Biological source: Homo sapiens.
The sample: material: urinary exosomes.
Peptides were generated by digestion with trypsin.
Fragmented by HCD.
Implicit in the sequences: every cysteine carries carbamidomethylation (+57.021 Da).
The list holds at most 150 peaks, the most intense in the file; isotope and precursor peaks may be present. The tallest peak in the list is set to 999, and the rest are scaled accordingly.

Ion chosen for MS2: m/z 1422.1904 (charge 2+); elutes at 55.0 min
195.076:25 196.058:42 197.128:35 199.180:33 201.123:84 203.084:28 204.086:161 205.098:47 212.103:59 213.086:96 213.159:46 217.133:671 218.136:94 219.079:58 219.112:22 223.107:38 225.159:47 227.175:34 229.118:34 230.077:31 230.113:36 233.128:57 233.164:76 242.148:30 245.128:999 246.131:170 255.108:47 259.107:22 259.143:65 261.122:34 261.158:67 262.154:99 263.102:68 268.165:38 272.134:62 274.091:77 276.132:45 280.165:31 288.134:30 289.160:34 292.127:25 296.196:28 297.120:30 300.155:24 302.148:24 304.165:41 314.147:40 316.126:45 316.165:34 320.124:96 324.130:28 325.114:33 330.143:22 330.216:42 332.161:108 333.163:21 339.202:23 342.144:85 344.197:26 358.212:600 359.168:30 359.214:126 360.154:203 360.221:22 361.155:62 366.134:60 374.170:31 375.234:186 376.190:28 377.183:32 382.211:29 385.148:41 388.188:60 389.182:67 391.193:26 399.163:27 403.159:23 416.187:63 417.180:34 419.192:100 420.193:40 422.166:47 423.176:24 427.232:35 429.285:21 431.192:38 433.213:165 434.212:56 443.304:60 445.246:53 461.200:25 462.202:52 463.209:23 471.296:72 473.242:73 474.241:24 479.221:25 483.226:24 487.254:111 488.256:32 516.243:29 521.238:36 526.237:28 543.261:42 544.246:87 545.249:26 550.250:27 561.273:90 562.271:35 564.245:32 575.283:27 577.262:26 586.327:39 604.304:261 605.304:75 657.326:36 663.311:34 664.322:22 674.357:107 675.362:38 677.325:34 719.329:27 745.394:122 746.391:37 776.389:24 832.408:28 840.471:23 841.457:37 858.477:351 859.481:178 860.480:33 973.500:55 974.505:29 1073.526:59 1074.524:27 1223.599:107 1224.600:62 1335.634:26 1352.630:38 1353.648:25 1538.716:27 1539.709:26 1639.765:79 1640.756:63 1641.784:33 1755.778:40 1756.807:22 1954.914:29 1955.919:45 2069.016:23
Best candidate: VGFDPFLLSIDTWESYDLALQGSNR (prob. 99%)
Modifications: none | Chemical formula: C130H191N31O41 | Protein match: Xaa-Pro aminopeptidase 2 (XPNPEP2, O43895) | Neutral mass: 2842.366 Da | Order not fixed by the main ion series: V1-F3, S9-D11, S15-Y16, N24-R25
Matched peaks:
289.160,y2+
376.190,y3+
433.213,y4+
561.273,y5+
674.357,y6+
745.394,y7+
858.477,y8+
973.500,y9+
1223.599,y11+
1352.630,y12+
1538.716,y13+
1639.765,y14+
1954.914,y17+
304.165,b3+
419.192,b4+
516.243,b5+
663.311,b6+
776.389,b7+
272.134,y2-NH3+
359.168,y3-NH3+
416.187,y4-NH3+
543.261,y5-H2O+
544.246,y5-NH3+
657.326,y6-NH3+
840.471,y8-H2O+
841.457,y8-NH3+
391.193,a4+
300.155,internal-DLA
320.124,internal-GFD
358.212,internal-PFL
360.154,internal-FDP
385.148,internal-DTW-H2O
403.159,internal-DTW
471.296,internal-PFLL
359.214,internal-PFL isotope
360.221,internal-PFL 2nd isotope
361.155,internal-FDP isotope
420.193,b4+ isotope
434.212,y4+ isotope
545.249,y5-NH3+ isotope
562.271,y5+ isotope
675.362,y6+ isotope
746.391,y7+ isotope
859.481,y8+ isotope
860.480,y8+ 2nd isotope
974.505,y9+ isotope
1224.600,y11+ isotope
1539.709,y13+ isotope
1640.756,y14+ isotope
1955.919,y17+ isotope